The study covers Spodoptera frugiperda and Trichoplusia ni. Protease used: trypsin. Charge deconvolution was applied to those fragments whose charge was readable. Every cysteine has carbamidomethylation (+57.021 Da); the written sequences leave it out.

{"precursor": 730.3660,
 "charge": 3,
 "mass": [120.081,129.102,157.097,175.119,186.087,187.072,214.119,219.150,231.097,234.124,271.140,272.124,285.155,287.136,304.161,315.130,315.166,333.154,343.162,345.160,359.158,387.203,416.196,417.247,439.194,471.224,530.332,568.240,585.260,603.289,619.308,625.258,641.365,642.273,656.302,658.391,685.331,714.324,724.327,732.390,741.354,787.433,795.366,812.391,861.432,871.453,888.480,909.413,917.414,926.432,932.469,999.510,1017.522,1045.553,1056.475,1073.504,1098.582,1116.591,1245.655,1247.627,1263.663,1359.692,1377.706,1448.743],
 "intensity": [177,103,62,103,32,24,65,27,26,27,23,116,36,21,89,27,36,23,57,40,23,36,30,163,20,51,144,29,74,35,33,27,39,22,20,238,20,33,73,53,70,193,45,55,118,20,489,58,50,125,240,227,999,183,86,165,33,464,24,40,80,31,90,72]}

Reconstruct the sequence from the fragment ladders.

Given a precursor m/z of 730.3660 and a charge of 3+, the neutral mass equals 2188.076 Da.

Here is the y series, read from the C-terminus and starting from water plus a proton (19.018):
y1 175.119: +156.101 = R
y2 304.161: +129.042 = E
y3 417.247: +113.086 = L/I
y4 530.332: +113.085 = L/I
y5 658.391: +128.059 = Q
y6 787.433: +129.042 = E
y7 888.480: +101.047 = T
y8 1017.522: +129.042 = E
y9 1116.591: +99.069 = V
y10 1263.663: +147.072 = F
y11 1377.706: +114.043 = N
y12 1448.743: +71.037 = A
End of the y ladder to MH+: 740.34 = an unresolved gap

b ions, from the N-terminus, starting at a proton (1.007):
b ion 157.097: +156.090 = a gap that fits R, or G + V (order open)
b ion 272.124: +115.027 = D
b ion 343.162: +71.038 = A
b ion 471.224: +128.062 = Q
b ion 741.354: +270.130 = a gap that fits N + R (order open)
b ion 812.391: +71.037 = A
b ion 926.432: +114.041 = N
b ion 1073.504: +147.072 = F

The steps fix [gap 156.090]DAQ[gap 270.130]ANFVETEQLLER, where a mass stands for residues that they leave open. L is written for L/I.

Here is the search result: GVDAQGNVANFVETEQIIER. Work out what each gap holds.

156.090: GV, 156.090 by calculation
270.130: GNV, 270.133 by calculation
Total: 2188.076 Da calculated, 2188.076 Da from the precursor.

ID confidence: 0.98
Peak identities: immonium F at 120.08, a_2+ at 129.10, b_2+ at 157.10, y_1+ at 175.12, QG internal at 186.09, DA internal at 187.07, NV internal at 214.12, ET internal at 231.10, GNV internal at 271.14, b_3+ at 272.12, NVA internal at 285.16, y_2-NH3+ at 287.14, y_2+ at 304.16, DAQ internal at 315.13, a_4+ at 315.17, ANF internal at 333.15, b_4+ at 343.16, TEQ internal at 359.16, y_3+ at 417.25, b_5+ at 471.22, y_4+ at 530.33, b_7-NH3+ at 625.26, y_5-NH3+ at 641.37, y_5+ at 658.39, b_8-NH3+ at 724.33, b_8+ at 741.35, y_6+ at 787.43, b_9-NH3+ at 795.37, b_9+ at 812.39, y_7-NH3+ at 871.45, y_7+ at 888.48, b_10-NH3+ at 909.41, b_10+ at 926.43, y_8-H2O+ at 999.51, y_8+ at 1017.52, b_11-NH3+ at 1056.48, b_11+ at 1073.50, y_9-H2O+ at 1098.58, y_9+ at 1116.59, y_10-H2O+ at 1245.66, y_10+ at 1263.66, y_11-H2O+ at 1359.69, y_11+ at 1377.71, y_12+ at 1448.74